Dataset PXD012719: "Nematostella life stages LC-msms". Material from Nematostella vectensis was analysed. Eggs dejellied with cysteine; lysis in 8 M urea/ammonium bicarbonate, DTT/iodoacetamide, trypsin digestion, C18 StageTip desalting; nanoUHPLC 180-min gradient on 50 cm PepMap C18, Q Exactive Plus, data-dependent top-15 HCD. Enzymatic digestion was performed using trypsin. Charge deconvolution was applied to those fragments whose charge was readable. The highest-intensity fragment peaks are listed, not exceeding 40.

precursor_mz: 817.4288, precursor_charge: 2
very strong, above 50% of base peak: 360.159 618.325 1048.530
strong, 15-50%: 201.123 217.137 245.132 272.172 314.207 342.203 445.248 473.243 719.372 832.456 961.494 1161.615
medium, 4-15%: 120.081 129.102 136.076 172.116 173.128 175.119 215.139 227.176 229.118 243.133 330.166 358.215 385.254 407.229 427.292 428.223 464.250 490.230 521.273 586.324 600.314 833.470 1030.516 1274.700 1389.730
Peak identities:
407.229  y3
464.250  y4
521.273  y5
618.325  y6
719.372  y7
832.456  y8
961.494  y9
1048.530  y10
1161.615  y11
1274.700  y12
1389.730  y13
245.132  b2
360.159  b3
473.243  b4
586.324  b5
129.102  y1-H2O
1030.516  y10-H2O
217.137  a2
445.248  a4
173.128  LS-CO internal
201.123  LS internal
215.139  LT internal
227.176  IL internal
229.118  ID internal
243.133  EL internal
314.207  ILS internal
330.166  LSE internal
342.203  IDI internal
136.076  imm(Y)
Candidates, best first: {"MIDILSELTPGGPYK": "near certain"}
PTMs: none
Error: -0.2 ppm
Cleavages seen: 11 of 14
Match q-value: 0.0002
Species: Nematostella vectensis
Measured neutral mass: 1632.843 Da
Stretches of unproven order: M1-I2, P13-K15